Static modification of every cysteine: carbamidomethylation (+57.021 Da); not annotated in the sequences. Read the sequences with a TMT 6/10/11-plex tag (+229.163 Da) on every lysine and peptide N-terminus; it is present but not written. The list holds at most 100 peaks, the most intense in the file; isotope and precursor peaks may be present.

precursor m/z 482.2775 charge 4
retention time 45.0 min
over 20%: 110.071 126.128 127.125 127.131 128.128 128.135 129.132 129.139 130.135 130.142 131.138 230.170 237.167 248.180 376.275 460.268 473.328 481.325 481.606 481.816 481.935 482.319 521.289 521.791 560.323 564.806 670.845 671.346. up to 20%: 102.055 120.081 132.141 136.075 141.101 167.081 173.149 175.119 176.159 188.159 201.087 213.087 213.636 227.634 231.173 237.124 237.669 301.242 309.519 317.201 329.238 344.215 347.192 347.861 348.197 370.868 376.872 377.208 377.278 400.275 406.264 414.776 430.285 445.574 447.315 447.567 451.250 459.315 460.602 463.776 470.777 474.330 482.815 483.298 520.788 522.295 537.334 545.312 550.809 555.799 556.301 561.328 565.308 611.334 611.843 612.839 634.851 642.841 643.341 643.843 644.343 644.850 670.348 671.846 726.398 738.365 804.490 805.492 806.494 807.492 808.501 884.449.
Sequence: SHKDDSPDLPK (99%)
Mods: only the fixed ones
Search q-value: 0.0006
Protein match: Albumin (ALB, P02769)
Protein's organism: Bos taurus
Neutral mass: 1925.081 Da
Cleavage: one end was not made by the enzyme
Peak assignments: [(110.071, "H immonium"), (126.128, "reporter"), (127.125, "reporter"), (127.131, "reporter"), (128.128, "reporter"), (128.135, "reporter"), (129.132, "reporter"), (129.139, "reporter"), (130.135, "reporter"), (130.142, "reporter"), (131.138, "reporter"), (132.141, "reporter M+1"), (213.087, "internal PD"), (227.634, "b2 2+"), (230.170, "cleaved tag"), (231.173, "cleaved tag M+1"), (237.167, "y2 2+"), (237.669, "y2 2+ M+1"), (309.519, "b4 3+"), (317.201, "b1"), (347.861, "b5 3+"), (348.197, "b5 3+ M+1"), (376.275, "y1"), (376.872, "b6 3+"), (377.208, "b6 3+ M+1"), (377.278, "y1 M+1"), (406.264, "b3 2+"), (447.567, "b8 3+"), (463.776, "b4 2+"), (473.328, "y2"), (474.330, "y2 M+1"), (521.289, "b5 2+"), (521.791, "b5 2+ M+1"), (522.295, "b5 2+ M+2"), (555.799, "b6-H2O 2+"), (556.301, "b6-H2O 2+ M+1"), (564.806, "b6 2+"), (565.308, "b6 2+ M+1"), (670.845, "b8 2+"), (671.346, "b8 2+ M+1"), (671.846, "b8 2+ M+2")]

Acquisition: Derived from Bos taurus. Recorded for this sample: strain: Holstein; material: blood plasma. Digestion enzyme: trypsin. Instrument used: Q Exactive Plus.